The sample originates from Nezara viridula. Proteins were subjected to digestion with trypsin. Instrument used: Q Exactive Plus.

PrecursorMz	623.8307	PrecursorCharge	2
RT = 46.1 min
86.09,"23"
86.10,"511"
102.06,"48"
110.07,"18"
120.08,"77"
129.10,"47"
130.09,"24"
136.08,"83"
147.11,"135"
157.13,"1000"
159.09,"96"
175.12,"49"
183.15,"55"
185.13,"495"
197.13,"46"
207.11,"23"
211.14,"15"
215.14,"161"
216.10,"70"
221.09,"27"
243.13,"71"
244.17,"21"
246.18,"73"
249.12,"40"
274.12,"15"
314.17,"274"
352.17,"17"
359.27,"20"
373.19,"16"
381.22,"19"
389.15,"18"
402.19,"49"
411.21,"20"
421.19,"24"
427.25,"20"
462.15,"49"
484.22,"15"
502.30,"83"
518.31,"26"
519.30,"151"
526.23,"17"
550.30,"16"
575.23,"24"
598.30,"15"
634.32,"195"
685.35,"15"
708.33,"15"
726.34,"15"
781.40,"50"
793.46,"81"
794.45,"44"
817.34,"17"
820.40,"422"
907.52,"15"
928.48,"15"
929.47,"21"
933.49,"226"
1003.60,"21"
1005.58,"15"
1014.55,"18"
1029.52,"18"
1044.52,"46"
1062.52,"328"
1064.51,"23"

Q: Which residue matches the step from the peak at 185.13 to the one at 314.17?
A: The step is 129.04; glutamate (E) has residue mass 129.04 and matches it.

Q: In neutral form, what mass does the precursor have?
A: That works out to 1245.647 Da: (m/z − 1.00728) × 2.

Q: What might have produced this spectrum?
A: AIELWDC(+57.02)IVK [near certain, 99%]

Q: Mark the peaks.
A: Imm-L/I 86.10, Imm-E 102.06, y1-H2O 129.10, y1-NH3 130.09, y1 147.11, a2 157.13, Imm-W 159.09, b2 185.13, int IE-CO 215.14, int IE 243.13, y2 246.18, int C(+57.02)I 274.12, b3 314.17, y3 359.27, int C(+57.02)IV 373.19, int DC(+57.02)I 389.15, y6-NH3++ 402.19, b4 427.25, int WDC(+57.02) 462.15, y4 519.30, int LWDC(+57.02) 575.23, y5 634.32, y6 820.40, y7 933.49, y8-H2O 1044.52, y8 1062.52

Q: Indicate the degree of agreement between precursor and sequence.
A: Theory gives m/z 623.8286; the error is then +3.3 ppm.

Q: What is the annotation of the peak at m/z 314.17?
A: The peak at m/z 314.17 is the ion b3, which here means the first 3 residues (AIE), charge 1+.